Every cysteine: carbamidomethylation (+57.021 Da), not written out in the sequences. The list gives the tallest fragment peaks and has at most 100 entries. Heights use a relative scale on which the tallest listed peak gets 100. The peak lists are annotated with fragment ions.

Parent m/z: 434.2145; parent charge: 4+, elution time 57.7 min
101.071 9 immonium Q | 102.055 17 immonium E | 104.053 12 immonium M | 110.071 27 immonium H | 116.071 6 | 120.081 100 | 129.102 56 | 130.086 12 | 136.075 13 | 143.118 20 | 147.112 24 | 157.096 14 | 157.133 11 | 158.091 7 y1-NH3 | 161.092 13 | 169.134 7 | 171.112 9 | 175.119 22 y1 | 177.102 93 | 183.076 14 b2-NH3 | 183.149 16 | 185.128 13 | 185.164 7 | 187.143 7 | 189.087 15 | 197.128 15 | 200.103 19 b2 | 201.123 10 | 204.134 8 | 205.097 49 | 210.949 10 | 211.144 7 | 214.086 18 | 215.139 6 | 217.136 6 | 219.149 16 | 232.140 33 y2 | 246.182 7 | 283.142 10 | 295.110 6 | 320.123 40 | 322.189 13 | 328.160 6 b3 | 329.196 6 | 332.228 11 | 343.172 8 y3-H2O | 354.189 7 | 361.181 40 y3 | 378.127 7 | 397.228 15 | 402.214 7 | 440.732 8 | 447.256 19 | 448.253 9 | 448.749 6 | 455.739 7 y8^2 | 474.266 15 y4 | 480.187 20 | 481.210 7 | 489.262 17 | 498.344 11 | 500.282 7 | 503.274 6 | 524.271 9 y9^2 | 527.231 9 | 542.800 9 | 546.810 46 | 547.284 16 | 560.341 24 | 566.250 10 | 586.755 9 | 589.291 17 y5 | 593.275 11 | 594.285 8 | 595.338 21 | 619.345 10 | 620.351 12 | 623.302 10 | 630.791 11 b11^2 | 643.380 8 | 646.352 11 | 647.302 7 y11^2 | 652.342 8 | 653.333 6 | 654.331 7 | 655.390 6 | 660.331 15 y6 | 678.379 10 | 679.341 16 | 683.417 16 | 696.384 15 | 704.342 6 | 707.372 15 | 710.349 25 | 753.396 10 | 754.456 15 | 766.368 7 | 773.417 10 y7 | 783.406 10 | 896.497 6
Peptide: AQQLMDHHLADIEGR (confidence 0.99)
Precursor error: -1.5 ppm
Intensity explained: 20%
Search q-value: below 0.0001
Order not fixed by the main ion series: A1-Q2, M5-D6
Further peaks fit a co-eluting peptide: LPPVIHVAGTNGK (3+, m/z 434.92): 147.112 is y1 | 204.134 is y2 | 211.144 is b2 | 547.284 is y6 | 646.352 is y7 | 783.406 is y8 | 896.497 is y9

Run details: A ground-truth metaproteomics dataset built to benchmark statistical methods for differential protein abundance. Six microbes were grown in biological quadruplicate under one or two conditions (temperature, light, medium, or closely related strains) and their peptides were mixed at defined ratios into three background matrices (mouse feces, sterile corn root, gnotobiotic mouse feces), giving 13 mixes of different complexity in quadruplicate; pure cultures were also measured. Enzyme used for proteolysis: trypsin. Spectra were acquired by HCD fragmentation; the instrument was Orbitrap Exploris 480.